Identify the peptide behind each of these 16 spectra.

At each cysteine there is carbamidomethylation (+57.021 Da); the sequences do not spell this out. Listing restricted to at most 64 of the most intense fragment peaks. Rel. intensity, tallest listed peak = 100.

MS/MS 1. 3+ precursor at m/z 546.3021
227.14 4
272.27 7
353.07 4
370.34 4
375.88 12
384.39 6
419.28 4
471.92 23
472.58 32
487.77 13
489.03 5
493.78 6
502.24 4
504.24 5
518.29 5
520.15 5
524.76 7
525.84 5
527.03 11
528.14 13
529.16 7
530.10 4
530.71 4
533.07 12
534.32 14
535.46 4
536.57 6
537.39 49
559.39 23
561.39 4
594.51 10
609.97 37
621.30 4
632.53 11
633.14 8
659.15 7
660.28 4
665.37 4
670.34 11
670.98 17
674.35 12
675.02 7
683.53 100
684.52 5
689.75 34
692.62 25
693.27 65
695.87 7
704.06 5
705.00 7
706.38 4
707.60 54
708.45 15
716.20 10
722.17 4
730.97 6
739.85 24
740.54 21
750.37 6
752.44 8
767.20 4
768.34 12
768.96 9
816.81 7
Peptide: TGLFTPDKAFEAIVK, probability 99%
Fragment ions:
706.38 → y6
609.97 → y11^2
683.53 → y12^2
739.85 → y13^2
768.34 → y14^2
272.27 → b3
419.28 → b4
520.15 → b5
559.39 → y5 or y10^2

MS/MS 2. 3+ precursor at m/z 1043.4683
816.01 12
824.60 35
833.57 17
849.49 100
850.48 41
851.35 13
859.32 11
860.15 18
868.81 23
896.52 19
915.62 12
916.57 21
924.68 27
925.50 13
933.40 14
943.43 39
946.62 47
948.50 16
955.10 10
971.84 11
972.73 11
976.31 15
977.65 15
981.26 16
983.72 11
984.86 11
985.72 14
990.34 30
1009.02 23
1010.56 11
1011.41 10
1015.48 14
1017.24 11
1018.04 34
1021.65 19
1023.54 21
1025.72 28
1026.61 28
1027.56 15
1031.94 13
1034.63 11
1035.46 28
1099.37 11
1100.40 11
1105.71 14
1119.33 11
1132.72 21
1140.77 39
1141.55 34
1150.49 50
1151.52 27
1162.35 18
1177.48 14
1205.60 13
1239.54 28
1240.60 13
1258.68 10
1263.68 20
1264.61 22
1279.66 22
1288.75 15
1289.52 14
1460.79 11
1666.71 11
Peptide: QAIDDDCNQTGQM[Oxidation]TASLLDWPQATFASK, probability 90%
Fragment ions:
849.49 → y8
1035.46 → y9
1150.49 → y10
1263.68 → y11
984.86 → y18^2
1099.37 → y20^2
833.57 → b15^2
933.40 → b17^2
1140.77 → b20^2
1288.75 → b23^2
824.60 → b15-H2O^2
850.48 → y8 M+1
1151.52 → y10 M+1

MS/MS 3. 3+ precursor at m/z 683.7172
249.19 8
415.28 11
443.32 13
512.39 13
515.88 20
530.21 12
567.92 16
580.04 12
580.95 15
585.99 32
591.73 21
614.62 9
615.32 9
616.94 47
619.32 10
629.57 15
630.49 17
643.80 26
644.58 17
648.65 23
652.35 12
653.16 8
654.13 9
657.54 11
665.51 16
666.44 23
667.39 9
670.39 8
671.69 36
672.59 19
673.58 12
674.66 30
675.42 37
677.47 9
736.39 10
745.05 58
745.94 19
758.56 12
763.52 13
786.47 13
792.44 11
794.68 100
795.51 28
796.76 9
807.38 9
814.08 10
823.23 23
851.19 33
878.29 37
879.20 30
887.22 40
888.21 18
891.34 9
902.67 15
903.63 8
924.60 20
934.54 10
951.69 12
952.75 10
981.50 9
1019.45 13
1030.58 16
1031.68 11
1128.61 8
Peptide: YIQENDKKPFIQVTVVK, probability 99%
Fragment ions:
786.47 → y7
1030.58 → y9
515.88 → y9^2
580.04 → y10^2
643.80 → y11^2
758.56 → y13^2
823.23 → y14^2
887.22 → y15^2
763.52 → b6
891.34 → b7
1019.45 → b8
902.67 → b15^2
249.19 → a2
1031.68 → y9 M+1

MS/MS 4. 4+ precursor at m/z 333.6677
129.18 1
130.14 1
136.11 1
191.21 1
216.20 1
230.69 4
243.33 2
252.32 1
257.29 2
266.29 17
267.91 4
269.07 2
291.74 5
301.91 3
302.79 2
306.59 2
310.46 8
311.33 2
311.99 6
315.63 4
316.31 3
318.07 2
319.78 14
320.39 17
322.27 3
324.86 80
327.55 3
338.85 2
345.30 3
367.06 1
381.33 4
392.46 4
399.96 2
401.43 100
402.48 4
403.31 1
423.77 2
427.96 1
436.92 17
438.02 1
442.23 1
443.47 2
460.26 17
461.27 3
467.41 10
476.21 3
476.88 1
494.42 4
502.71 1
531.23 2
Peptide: KSEDAYKEAYK, probability 99%
Fragment ions:
381.33 → y3
319.78 → y5^2
401.43 → y6^2
436.92 → y7^2
494.42 → y8^2
345.30 → b3
460.26 → b4
266.29 → b5^2
467.41 → b8-H2O^2
461.27 → b4 M+1

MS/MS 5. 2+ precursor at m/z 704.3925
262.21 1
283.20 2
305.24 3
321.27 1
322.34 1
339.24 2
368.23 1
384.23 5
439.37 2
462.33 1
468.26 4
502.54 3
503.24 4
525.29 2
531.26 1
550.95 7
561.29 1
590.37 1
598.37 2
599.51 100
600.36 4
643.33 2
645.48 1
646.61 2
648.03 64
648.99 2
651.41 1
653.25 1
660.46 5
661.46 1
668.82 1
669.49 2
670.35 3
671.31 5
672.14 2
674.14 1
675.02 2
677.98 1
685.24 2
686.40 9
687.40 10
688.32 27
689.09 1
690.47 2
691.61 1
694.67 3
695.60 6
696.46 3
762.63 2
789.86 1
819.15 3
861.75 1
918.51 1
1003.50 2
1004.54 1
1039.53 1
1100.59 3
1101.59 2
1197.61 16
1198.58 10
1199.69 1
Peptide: IPPPPSGPAPQPPR, probability 99%
Fragment ions:
1003.50 → y10
1100.59 → y11
550.95 → y11^2
1197.61 → y12
599.51 → y12^2
648.03 → y13^2
695.60 → prec-H2O^2
1004.54 → y10 M+1
1101.59 → y11 M+1
1198.58 → y12 M+1

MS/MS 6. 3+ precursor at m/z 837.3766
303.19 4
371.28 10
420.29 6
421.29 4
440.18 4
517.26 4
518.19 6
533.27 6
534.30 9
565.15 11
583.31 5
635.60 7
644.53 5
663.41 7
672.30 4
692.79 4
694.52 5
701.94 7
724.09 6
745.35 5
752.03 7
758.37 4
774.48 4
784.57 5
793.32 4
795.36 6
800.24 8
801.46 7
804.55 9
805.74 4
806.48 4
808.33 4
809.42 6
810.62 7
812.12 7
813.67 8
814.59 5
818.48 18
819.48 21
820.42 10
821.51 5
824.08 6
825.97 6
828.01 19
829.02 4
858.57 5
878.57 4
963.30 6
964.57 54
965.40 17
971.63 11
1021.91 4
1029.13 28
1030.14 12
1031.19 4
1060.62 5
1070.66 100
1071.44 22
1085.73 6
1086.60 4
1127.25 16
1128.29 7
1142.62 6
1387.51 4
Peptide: EKIPDPDAEKPEDWDENEPEK, probability 90%
Fragment ions:
745.35 → y6
1387.51 → y11
694.52 → y11^2
758.37 → y12^2
858.57 → y14^2
964.57 → y16^2
1021.91 → y17^2
1070.66 → y18^2
1127.25 → y19^2
371.28 → b3
583.31 → b5
795.36 → b7
825.97 → b14^2
565.15 → b5-H2O
663.41 → b6-NH3

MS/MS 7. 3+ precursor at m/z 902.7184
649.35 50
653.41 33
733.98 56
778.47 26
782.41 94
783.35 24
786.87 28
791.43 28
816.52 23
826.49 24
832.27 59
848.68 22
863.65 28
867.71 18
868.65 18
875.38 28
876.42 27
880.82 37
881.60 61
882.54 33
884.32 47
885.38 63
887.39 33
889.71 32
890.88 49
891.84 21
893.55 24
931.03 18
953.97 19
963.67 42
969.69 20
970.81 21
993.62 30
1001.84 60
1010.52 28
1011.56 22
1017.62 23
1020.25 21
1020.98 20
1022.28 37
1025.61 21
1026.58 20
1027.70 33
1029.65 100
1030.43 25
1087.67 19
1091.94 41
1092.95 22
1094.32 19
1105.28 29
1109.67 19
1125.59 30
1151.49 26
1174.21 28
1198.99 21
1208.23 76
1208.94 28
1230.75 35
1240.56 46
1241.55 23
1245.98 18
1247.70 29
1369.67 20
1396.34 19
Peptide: KYPMEPM[Oxidation]EEWEDDEVEEYITK, probability 85% / KYPM[Oxidation]EPMEEWEDDEVEEYITK, probability 15%
Fragment ions for the first candidate:
653.41 → y5
782.41 → y6
881.60 → y7
1010.52 → y8
1125.59 → y9
1240.56 → y10
1369.67 → y11
778.47 → y12^2
1029.65 → y16^2
1094.32 → y17^2
1208.23 → y19^2
649.35 → b5
893.55 → b7
1151.49 → b9
733.98 → b11^2
791.43 → b12^2
1027.70 → b16^2
1091.94 → b17^2
875.38 → b7-H2O
953.97 → b15-H2O^2
783.35 → y6 M+1
882.54 → y7 M+1
1011.56 → y8 M+1
1241.55 → y10 M+1

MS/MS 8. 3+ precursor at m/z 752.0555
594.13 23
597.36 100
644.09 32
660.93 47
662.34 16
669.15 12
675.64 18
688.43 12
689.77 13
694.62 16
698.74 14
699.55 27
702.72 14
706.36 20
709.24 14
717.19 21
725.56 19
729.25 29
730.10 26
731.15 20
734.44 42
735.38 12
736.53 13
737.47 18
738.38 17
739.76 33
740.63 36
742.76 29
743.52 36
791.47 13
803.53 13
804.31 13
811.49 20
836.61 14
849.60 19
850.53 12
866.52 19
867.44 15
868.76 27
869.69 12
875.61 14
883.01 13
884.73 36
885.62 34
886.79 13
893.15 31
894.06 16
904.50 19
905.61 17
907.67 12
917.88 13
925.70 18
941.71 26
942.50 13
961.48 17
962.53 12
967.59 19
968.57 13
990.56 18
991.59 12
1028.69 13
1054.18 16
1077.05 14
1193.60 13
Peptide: EGWLAEHMLILGIENSKGEK, probability 90%
Fragment ions:
662.34 → y6
791.47 → y7
904.50 → y8
849.60 → y15^2
884.73 → y16^2
941.71 → y17^2
961.48 → y9 or b17^2

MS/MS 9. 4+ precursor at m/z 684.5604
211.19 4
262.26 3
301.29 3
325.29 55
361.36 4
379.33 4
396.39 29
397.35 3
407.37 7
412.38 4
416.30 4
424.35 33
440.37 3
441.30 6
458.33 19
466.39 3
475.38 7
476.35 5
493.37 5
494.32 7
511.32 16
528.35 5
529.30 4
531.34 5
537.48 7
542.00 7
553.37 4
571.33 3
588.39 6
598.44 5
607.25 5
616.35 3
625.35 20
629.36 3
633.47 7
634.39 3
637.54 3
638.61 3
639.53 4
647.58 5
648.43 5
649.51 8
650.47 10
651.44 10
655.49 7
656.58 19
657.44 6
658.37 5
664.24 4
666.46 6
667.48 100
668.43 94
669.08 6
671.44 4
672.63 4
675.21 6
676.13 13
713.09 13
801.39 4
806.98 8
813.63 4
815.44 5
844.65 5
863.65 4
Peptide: FGIDDHDYM[Oxidation]NSLTKPPEDIDSPGR, probability 90%
Fragment ions:
416.30 → y4
531.34 → y5
806.98 → y21^3
656.58 → y12^2 or b11^2
713.09 → y13^2 or b12^2

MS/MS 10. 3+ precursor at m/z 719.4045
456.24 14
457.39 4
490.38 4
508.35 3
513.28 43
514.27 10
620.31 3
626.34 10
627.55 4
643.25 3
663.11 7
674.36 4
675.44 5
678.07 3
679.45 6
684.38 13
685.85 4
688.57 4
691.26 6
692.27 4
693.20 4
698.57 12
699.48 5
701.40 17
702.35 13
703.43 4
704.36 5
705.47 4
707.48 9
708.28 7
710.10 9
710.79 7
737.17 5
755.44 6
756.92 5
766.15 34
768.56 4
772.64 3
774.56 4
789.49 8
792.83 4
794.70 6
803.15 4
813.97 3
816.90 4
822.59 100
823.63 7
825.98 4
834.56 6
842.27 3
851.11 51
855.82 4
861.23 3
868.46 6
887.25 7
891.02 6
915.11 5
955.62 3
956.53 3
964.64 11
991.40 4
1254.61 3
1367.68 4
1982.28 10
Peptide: DILGENILDTLGIYLGPLAR, probability 90%
Fragment ions:
456.24 → y4
513.28 → y5
626.34 → y6
789.49 → y7
701.40 → y13^2
964.64 → y18^2
755.44 → b7
868.46 → b8
1254.61 → b12
1367.68 → b13
684.38 → b13^2
766.15 → b14^2
822.59 → b15^2
851.11 → b16^2
675.44 → b13-H2O^2
756.92 → b14-H2O^2
457.39 → y4 M+1
514.27 → y5 M+1

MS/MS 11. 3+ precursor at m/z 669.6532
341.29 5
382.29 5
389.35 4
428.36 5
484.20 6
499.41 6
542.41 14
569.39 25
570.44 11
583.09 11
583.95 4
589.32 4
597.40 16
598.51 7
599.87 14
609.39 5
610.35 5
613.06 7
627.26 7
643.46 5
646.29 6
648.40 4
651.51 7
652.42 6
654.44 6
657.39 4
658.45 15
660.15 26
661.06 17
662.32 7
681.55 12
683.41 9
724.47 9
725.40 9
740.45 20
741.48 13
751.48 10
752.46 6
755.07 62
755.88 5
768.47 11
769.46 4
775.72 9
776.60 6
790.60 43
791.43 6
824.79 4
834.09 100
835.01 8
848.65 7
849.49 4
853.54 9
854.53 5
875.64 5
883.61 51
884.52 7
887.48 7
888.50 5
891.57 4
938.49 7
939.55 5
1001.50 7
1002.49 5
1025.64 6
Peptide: AGIVSAFYDPNTDVHGSEK, probability 90%
Fragment ions:
542.41 → y10^2
599.87 → y11^2
681.55 → y12^2
755.07 → y13^2
790.60 → y14^2
834.09 → y15^2
883.61 → y16^2
341.29 → b4
428.36 → b5
499.41 → b6

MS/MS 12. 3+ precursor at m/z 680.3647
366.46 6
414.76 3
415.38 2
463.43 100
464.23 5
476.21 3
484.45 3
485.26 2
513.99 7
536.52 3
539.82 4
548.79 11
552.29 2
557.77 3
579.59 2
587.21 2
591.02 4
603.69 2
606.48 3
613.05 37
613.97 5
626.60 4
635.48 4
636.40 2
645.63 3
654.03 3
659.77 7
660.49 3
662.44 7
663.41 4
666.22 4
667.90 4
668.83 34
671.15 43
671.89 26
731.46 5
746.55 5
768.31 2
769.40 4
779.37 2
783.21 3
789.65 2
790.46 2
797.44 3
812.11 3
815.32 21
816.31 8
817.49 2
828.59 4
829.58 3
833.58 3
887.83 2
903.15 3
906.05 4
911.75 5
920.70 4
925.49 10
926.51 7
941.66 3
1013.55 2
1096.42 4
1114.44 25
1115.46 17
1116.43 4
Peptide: DTPSTPVQNSSPITTPKIR, probability 90%
Fragment ions:
828.59 → y7
925.49 → y8
463.43 → y8^2
671.15 → y12^2
769.40 → y14^2
1114.44 → b11
548.79 → b11-H2O^2
829.58 → y7 M+1
926.51 → y8 M+1
1115.46 → b11 M+1

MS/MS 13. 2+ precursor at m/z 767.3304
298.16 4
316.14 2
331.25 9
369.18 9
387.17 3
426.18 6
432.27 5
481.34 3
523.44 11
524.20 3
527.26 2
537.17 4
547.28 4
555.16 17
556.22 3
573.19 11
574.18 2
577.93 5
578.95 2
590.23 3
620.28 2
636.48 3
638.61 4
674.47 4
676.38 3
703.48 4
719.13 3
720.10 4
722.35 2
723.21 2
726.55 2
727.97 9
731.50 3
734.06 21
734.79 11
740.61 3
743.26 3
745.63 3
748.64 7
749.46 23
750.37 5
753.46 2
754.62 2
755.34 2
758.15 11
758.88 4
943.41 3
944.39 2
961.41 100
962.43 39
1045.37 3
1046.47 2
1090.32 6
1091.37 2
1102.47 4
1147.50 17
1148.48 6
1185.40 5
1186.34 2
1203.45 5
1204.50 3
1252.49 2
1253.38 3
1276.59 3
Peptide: EGAEGEPTSEDTPSK, probability 99%
Fragment ions:
331.25 → y3
432.27 → y4
547.28 → y5
676.38 → y6
961.41 → y9
481.34 → y9^2
1147.50 → y11
1276.59 → y12
674.47 → y13^2
387.17 → b4
573.19 → b6
1102.47 → b11
1203.45 → b12
943.41 → y9-H2O
369.18 → b4-H2O
426.18 → b5-H2O
555.16 → b6-H2O
1185.40 → b12-H2O
743.26 → a8
758.15 → prec-H2O^2
574.18 → b6 M+1
962.43 → y9 M+1
1148.48 → y11 M+1
1186.34 → b12-H2O M+1
1204.50 → b12 M+1

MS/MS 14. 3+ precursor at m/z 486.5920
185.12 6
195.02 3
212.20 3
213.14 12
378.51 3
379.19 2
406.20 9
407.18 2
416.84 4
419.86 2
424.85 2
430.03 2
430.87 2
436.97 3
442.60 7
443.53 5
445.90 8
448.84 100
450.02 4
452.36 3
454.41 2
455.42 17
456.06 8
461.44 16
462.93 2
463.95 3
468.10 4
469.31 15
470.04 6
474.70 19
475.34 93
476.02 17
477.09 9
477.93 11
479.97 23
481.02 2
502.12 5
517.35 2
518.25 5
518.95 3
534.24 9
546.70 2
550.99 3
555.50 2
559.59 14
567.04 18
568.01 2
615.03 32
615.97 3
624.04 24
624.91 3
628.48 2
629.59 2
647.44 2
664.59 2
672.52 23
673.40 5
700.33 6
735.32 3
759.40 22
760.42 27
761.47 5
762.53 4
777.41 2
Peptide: NPENLKDLQSTAK, probability 99%
Fragment ions:
534.24 → y5
647.44 → y6
445.90 → y8^2
559.59 → y10^2
624.04 → y11^2
672.52 → y12^2
448.84 → y12^3
212.20 → b2
462.93 → b8^2
615.03 → y11-H2O^2
406.20 → y4 or b7^2

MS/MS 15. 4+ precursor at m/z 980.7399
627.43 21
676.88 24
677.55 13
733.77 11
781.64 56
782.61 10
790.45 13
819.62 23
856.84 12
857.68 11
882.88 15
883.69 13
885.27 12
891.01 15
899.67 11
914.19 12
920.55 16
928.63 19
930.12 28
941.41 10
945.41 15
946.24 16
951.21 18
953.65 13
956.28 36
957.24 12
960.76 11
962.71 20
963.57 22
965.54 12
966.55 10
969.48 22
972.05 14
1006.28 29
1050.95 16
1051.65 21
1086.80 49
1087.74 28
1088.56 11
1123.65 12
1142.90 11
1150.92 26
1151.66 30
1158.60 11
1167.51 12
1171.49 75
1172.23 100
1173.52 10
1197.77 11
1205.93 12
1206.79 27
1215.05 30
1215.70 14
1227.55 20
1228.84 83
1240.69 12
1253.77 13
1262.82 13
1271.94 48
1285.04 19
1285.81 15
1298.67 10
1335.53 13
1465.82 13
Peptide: ELPDEDKIELAVINPAYVM[Oxidation]GPVINGSM[Oxidation]STSSEVVKR, probability 85%
Fragment ions:
1086.80 → y20^2
1171.49 → y22^2
627.43 → b11^2
676.88 → b12^2
1465.82 → b13
790.45 → b14^2
1205.93 → b22^2
956.28 → y18^2 or b17^2

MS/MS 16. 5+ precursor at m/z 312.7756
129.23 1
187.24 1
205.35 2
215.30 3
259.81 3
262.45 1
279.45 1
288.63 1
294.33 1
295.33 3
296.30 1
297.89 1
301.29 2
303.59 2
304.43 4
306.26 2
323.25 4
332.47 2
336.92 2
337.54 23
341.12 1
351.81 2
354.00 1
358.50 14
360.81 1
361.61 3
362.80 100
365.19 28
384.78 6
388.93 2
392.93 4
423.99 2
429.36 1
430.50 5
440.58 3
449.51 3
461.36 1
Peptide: ITGHMVHNLKPGQK, probability 90%
Fragment ions:
392.93 → y7^2

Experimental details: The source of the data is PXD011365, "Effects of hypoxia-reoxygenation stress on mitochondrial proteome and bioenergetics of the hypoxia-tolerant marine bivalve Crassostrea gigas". Sampled organism(s): Magallana gigas. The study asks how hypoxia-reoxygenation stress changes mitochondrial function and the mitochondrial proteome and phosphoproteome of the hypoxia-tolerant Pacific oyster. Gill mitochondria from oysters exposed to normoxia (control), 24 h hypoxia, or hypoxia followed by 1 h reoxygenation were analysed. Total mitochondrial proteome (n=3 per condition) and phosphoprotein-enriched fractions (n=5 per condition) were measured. For digestion, trypsin was used. Fragment tolerance: 0.5 m/z.